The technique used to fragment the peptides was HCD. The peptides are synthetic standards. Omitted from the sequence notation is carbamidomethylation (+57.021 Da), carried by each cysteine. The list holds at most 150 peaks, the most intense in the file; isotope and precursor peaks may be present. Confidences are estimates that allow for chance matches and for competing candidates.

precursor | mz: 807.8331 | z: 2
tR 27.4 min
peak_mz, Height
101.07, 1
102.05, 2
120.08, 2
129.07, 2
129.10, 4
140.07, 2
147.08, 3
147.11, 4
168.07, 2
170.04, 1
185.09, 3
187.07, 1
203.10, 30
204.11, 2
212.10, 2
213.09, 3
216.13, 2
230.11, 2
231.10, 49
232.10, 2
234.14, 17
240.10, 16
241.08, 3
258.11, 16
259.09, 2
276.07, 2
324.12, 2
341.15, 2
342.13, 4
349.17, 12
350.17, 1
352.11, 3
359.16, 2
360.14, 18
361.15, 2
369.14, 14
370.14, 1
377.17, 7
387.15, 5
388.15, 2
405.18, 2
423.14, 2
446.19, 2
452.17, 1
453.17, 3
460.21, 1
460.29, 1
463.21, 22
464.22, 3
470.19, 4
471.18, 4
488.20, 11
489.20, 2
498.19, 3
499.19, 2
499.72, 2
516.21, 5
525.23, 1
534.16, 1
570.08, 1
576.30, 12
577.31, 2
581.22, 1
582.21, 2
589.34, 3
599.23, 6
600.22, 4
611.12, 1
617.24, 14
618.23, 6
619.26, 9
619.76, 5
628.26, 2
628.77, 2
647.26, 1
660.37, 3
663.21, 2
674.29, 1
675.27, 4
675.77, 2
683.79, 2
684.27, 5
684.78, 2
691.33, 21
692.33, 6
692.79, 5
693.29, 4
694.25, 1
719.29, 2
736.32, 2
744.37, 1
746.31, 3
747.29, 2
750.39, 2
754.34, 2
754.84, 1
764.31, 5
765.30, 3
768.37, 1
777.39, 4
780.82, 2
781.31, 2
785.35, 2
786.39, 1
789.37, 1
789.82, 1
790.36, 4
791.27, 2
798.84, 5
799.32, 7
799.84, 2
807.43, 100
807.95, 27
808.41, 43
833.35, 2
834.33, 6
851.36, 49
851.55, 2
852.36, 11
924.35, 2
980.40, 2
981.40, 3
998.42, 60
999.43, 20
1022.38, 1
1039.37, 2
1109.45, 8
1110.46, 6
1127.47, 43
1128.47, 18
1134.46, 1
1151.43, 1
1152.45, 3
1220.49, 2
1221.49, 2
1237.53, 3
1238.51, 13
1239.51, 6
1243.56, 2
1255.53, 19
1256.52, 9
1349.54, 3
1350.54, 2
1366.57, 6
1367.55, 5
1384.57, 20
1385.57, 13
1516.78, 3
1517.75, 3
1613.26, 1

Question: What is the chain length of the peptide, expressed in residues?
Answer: The peptide is 13 residues long.

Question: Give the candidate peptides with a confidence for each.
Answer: TEEQEFCDLNDSK (99%)

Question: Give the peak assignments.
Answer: 101.07 = imm Q | 102.05 = imm E | 120.08 = imm F | 129.10 = y1-H2O | 147.11 = y1 | 203.10 = a2 | 204.11 = a2 13C | 213.09 = b2-H2O | 216.13 = y2-H2O | 230.11 = EQ-CO internal | 231.10 = b2 | 232.10 = b2 13C | 234.14 = y2 | 240.10 = EQ-H2O internal | 241.08 = EE-H2O internal | 258.11 = EQ internal | 259.09 = EE internal | 276.07 = CD internal | 342.13 = b3-H2O | 349.17 = y3 | 350.17 = y3 13C | 360.14 = b3 | 361.15 = b3 13C | 369.14 = EEQ-H2O internal | 387.15 = EEQ internal | 388.15 = EEQ internal 13C | 405.18 = QEF internal | 423.14 = FCD internal | 446.19 = y4-NH3 | 460.21 = a4 | 463.21 = y4 | 464.22 = y4 13C | 470.19 = b4-H2O | 488.20 = b4 | 489.20 = b4 13C | 499.72 = y8++ | 576.30 = y5 | 577.31 = y5 13C | 599.23 = b5-H2O | 600.22 = b5-NH3 | 617.24 = b5 | 619.26 = y10-H2O++ | 619.76 = y10-H2O++ 13C | 628.26 = y10++ | 628.77 = y10++ 13C | 683.79 = y11-H2O++ | 684.27 = y11-NH3++ | 684.78 = y11-NH3++ 13C | 691.33 = y6 | 692.33 = y6 13C | 692.79 = y11++ | 693.29 = y11++ 13C | 736.32 = a6 | 746.31 = b6-H2O | 764.31 = b6 | 798.84 = prec-H2O++ | 799.32 = prec-NH3++ | 833.35 = y7-H2O | 834.33 = y7-NH3 | 851.36 = y7 | 852.36 = y7 13C | 924.35 = b7 | 981.40 = y8-NH3 | 998.42 = y8 | 999.43 = y8 13C | 1039.37 = b8 | 1109.45 = y9-H2O | 1110.46 = y9-H2O 13C | 1127.47 = y9 | 1128.47 = y9 13C | 1152.45 = b9 | 1238.51 = y10-NH3 | 1239.51 = y10-NH3 13C | 1255.53 = y10 | 1256.52 = y10 13C | 1366.57 = y11-H2O | 1367.55 = y11-NH3 | 1384.57 = y11 | 1385.57 = y11 13C